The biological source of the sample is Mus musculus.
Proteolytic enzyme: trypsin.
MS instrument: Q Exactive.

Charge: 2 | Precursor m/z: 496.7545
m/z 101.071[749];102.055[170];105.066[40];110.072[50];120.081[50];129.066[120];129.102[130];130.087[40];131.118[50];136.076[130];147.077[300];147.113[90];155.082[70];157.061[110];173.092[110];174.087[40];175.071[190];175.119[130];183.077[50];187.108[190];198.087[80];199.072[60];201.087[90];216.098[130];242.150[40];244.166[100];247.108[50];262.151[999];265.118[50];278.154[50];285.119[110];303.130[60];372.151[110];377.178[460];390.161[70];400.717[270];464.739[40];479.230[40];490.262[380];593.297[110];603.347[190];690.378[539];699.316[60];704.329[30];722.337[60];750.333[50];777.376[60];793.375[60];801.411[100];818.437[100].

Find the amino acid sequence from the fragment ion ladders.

The 2+ precursor at m/z 496.7545 corresponds to a neutral mass of 991.494 Da.

y ladder (C-terminus first), start = water + proton (19.018):
y1 175.119: +156.101 = R
y2 262.151: +87.032 = S
y3 377.178: +115.027 = maybe D
y4 490.262: +113.084 = L/I
y5 603.347: +113.085 = L/I
y6 690.378: +87.031 = S
y7 818.437: +128.059 = Q
Delta mass, final y ion to intact peptide (MH+): 174.06 = possibly A + C, or S + S

Start at 1.007 (a proton) and follow the b series from the N-terminus:
b2 175.071: +174.064 = possibly A + C, or S + S
b3 303.130: +128.059 = Q
b4 390.161: +87.031 = S

The steps fix [gap 174.064]QSLL[gap 115.027]SR, where a mass stands for residues that they leave open. Leu and Ile weigh the same, so both are written L.

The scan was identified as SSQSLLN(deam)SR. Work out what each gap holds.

SS weighs 174.064, for the gap of 174.064.
N(deam) weighs 115.027, for the gap of 115.027.
Peptide mass: 991.493 Da (calculated).

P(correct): 99%
Fragment annotation:
101.071  immonium Q
147.077  a2
157.061  b2-H2O
175.071  b2
175.119  y1
198.087  internal SQ-H2O
216.098  internal SQ
262.151  y2
285.119  b3-H2O
303.130  b3
372.151  b4-H2O
377.178  y3
390.161  b4
400.717  y7-H2O++
490.262  y4
603.347  y5
690.378  y6
801.411  y7-NH3
818.437  y7